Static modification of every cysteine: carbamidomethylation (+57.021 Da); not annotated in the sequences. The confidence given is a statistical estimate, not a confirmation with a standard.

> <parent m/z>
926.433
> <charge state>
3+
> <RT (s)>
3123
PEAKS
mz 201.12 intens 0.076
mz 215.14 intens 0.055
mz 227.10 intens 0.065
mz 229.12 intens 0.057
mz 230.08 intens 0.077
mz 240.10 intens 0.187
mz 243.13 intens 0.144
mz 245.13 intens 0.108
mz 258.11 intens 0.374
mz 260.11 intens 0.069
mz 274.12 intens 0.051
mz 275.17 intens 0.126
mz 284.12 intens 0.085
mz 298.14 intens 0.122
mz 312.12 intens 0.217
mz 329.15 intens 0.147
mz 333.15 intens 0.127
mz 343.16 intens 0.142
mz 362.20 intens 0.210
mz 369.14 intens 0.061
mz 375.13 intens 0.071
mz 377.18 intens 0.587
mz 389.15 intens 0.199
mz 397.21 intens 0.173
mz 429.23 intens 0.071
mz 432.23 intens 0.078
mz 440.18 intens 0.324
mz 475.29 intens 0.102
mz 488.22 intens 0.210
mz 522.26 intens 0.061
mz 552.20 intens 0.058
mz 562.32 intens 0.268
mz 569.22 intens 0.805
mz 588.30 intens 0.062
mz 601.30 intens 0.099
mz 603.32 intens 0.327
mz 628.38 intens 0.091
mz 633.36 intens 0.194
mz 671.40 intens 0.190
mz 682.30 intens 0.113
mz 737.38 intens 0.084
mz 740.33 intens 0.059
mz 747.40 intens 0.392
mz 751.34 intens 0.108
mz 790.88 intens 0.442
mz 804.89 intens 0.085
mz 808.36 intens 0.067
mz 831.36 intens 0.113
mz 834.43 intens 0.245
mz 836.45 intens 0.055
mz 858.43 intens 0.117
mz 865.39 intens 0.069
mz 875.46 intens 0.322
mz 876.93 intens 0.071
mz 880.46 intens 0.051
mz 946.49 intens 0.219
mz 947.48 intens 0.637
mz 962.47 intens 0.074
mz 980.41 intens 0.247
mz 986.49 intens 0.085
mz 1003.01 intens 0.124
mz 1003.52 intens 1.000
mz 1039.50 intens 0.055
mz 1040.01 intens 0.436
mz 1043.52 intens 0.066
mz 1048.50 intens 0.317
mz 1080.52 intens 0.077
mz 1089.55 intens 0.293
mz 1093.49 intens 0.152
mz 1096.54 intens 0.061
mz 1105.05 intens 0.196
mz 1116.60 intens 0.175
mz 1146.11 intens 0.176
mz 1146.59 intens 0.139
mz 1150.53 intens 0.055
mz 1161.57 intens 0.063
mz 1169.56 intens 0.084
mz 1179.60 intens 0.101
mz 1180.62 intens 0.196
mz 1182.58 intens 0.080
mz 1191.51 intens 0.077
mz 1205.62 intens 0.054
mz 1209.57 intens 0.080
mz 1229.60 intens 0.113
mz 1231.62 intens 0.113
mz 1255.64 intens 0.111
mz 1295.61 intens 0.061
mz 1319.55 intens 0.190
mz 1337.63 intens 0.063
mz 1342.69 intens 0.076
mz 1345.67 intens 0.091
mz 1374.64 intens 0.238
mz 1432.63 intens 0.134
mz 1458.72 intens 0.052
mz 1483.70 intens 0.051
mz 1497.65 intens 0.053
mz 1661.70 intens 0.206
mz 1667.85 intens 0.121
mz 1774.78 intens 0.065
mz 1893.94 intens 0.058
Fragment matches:
y3+ 275.17
y4+ 362.20
y5+ 475.29
y6+ 562.32
y7+ 633.36
y8+ 747.40
y9+ 875.46
y10+ 946.49
y11+ 1003.52
y12+ 1116.60
y13+ 1231.62
y14+ 1345.67
y17++ 858.43
y19++ 962.47
y21++ 1048.50
y22++ 1105.05
y23++ 1169.56
b3+ 312.12
b4+ 440.18
b5+ 569.22
b6+ 682.30
b12+ 1319.55
b13+ 1432.63
b15+ 1661.70
b15++ 831.36
b16+ 1774.78
y2-NH3+ 201.12
y9-H2O++ 429.23
y11-NH3+ 986.49
y21-H2O++ 1039.50
y22-NH3++ 1096.54
b5-NH3+ 552.20
a3+ 284.12
internal-EL-CO 215.14
internal-DL 229.12
internal-ND 230.08
internal-EQ-H2O 240.10
internal-EL 243.13
internal-EQ 258.11
internal-AEQ 329.15
internal-LND 343.16
Ranking:
1. [-17.0265]-QAEQELGDAHEQLNDLGAQNASLSGAK | good, 90%
Calculated monoisotopic mass: 2776.2900 Da
Matched intensity: 49%
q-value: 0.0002
Source protein: Myosin heavy chain, muscle (PSYICH_LOCUS1747, A0A9P0CBR1)
Precursor neutral mass: 2776.277 Da

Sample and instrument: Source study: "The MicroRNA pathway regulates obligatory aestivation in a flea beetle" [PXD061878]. The origin of the sample is Psylliodes chrysocephalus. Sample details: material: whole body, adult females (pool of 4). For digestion, trypsin was used. Instrument and fragmentation method: Q Exactive, HCD.